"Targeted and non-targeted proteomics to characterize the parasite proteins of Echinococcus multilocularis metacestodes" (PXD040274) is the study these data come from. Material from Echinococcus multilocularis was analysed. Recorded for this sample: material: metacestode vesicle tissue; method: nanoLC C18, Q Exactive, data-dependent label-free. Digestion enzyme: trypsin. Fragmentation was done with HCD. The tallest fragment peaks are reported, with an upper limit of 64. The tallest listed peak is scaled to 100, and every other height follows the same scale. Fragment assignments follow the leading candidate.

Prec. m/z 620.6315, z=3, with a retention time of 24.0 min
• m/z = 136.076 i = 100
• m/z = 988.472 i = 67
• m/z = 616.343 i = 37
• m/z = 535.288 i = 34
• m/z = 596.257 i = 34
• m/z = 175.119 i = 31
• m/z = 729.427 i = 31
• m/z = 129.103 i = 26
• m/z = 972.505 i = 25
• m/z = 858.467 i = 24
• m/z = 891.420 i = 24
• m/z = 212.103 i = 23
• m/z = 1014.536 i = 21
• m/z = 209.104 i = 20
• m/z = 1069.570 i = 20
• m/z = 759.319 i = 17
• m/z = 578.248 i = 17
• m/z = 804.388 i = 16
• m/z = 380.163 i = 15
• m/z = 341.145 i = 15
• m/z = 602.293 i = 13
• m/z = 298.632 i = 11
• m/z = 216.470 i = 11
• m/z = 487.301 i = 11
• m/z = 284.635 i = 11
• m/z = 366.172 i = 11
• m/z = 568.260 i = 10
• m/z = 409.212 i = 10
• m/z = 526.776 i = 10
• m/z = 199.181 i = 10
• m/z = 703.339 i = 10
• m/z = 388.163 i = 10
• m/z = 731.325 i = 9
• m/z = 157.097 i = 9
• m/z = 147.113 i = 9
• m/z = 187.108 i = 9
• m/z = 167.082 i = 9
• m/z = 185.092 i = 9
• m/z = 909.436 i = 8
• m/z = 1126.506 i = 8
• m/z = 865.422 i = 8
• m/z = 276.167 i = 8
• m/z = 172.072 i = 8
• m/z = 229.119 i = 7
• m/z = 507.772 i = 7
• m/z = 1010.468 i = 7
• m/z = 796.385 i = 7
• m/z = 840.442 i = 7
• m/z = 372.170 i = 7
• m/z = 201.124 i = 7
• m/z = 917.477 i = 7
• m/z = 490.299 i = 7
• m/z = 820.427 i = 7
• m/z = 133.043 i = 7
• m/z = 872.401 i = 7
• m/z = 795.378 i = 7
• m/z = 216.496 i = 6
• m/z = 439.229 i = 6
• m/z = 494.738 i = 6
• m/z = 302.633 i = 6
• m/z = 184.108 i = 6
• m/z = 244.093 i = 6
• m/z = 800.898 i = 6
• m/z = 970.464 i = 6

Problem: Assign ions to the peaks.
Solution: 136.076 = Y immonium, 157.097 = internal-PS-CO, 167.082 = internal-PS-H2O, 175.119 = y1, 185.092 = internal-PS, 209.104 = b2, 276.167 = y2, 298.632 = b5 2+, 372.170 = b3, 380.163 = b6 2+, 388.163 = internal-HYS, 439.229 = y3, 494.738 = y8 2+, 568.260 = a5, 578.248 = b5-H2O, 596.257 = b5, 602.293 = y4, 703.339 = y5, 731.325 = a6, 759.319 = b6, 804.388 = y6, 872.401 = b7, 891.420 = y7, 970.464 = y8-H2O, 988.472 = y8

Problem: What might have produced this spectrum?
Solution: AHYSHYLPSTTYYTR
Match probability: 99%

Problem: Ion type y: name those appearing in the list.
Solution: y1, y2, y3, y4, y5, y6, y7 and y8.